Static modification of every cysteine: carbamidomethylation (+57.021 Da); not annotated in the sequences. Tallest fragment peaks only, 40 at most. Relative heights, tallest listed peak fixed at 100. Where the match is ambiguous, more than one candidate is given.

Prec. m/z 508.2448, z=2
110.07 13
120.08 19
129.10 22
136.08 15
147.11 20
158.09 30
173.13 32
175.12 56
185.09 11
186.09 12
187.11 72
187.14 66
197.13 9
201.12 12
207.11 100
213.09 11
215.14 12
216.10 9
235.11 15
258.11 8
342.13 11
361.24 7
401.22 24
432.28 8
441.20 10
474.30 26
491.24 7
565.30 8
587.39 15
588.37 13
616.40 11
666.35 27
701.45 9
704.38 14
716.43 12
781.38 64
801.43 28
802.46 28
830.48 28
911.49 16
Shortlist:
1. SFDTNLYR - near certain
Mods: none
Molecular formula: C45H66N12O15
Calculated monoisotopic mass: 1014.4771 Da
Precursor mass error: -2.0 ppm
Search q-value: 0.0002
Species: Bos taurus
Peak assignments: 120.08 immonium F; 136.08 immonium Y; 158.09 y_1-NH3+; 175.12 y_1+; 207.11 a_2+; 235.11 b_2+; 565.30 y_4+; 666.35 y_5+; 781.38 y_6+

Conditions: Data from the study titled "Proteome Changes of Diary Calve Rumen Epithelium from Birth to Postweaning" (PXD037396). Sample: Bos taurus. Sample details: strain: Holstein; material: rumen epithelium. Peptides were produced with trypsin as the protease. Data were collected with HCD fragmentation on Q Exactive HF.